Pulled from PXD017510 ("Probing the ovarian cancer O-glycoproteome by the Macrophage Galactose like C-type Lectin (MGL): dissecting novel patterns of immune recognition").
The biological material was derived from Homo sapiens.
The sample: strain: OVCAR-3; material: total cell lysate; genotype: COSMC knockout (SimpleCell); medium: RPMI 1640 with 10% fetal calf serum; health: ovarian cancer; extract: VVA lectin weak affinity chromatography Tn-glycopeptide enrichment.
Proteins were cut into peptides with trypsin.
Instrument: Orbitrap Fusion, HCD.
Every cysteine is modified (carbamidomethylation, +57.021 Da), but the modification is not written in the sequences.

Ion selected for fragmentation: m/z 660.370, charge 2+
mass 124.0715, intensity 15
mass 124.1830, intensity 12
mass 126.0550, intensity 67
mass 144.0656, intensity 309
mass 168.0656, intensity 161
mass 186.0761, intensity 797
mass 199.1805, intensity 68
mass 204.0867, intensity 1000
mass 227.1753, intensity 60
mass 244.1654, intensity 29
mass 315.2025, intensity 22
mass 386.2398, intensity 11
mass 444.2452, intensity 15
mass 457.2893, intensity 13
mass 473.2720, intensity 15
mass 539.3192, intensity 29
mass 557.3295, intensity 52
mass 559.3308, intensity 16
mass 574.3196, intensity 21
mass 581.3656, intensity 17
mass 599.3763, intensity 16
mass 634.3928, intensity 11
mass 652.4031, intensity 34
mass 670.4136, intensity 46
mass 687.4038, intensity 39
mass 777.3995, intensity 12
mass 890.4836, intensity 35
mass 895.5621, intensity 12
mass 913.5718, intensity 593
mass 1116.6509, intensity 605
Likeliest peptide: unassigned